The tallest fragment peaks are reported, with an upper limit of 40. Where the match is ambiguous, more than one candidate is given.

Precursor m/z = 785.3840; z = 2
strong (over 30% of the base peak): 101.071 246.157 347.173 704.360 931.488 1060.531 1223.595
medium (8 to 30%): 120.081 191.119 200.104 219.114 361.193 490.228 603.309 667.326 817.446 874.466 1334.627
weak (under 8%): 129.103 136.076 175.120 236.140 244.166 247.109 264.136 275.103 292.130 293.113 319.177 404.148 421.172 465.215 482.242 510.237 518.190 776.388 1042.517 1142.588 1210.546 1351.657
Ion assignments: 175.12 -> y1 +R, 246.16 -> y2 +A, 490.23 -> y4 +ED, 603.31 -> y5 +L, 704.36 -> y6 +T, 817.45 -> y7 +I, 874.47 -> y8 +G, 931.49 -> y9 +G, 1060.53 -> y10 +E, 1223.60 -> y11 +Y, 1351.66 -> y12 +Q, 219.11 -> b2 +FA, 347.17 -> b3 +Q, 510.24 -> b4 +Y, 1042.52 -> y10-18, 1334.63 -> y12-17, 667.33 -> y12-18(2+), 191.12 -> a2, 319.18 -> a3, 482.24 -> a4, 200.10 -> int AQ, 264.14 -> int QY-28, 275.10 -> int YE-18, 292.13 -> int QY, 293.11 -> int YE, 421.17 -> int QYE, 101.07 -> imm Q, 120.08 -> imm F, 136.08 -> imm Y
Proposed sequence: FAQYEGGITLEDAR (99%)
Formula: C69H104N18O24; Share of listed intensity explained: 91%; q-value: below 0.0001; Protein match: Formate acetyltransferase, putative (DVU_2272, Q729S7); Precursor neutral mass: 1568.753 Da; Residues the ladder does not order: F1-A2, E11-D12

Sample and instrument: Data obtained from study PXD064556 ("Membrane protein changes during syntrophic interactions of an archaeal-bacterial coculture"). The study's record names Nitratidesulfovibrio vulgaris str. Hildenborough and Methanococcus maripaludis S2. Sample details: material: whole cells; medium: CCMA medium, anaerobic, 37 °C; time: stationary phase. Digestion: trypsin. Instrument = Orbitrap Exploris 480; fragmentation = HCD.